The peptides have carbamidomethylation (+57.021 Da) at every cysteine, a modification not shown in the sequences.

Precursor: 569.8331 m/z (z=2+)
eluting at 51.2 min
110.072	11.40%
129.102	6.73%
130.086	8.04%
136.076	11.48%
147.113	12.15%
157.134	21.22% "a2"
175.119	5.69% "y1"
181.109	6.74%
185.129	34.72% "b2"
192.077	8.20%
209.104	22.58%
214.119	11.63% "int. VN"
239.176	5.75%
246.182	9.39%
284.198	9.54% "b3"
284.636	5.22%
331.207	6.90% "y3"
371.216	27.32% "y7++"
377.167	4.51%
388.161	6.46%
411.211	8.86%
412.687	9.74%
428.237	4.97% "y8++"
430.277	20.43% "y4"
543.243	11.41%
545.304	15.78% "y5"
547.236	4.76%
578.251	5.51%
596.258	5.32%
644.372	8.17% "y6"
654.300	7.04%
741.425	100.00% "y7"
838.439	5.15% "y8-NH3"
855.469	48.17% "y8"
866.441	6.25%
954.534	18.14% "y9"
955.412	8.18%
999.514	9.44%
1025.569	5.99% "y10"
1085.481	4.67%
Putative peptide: LAVNPVDVGVR [0.99]
Modifications: none | Precursor mass error: +0.9 ppm | Explained intensity: 63% | Bond coverage: 9 of 10 | Stretches of unproven order: G9-V10

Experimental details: Origin (species): Moorella thermoacetica ATCC 39073. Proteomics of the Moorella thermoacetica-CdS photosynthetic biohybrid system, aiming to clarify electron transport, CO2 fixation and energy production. Conditions of this sample: strain: ATCC 39073. The proteins underwent trypsin digestion. MS/MS on Orbitrap Fusion Lumos, fragmentation by HCD.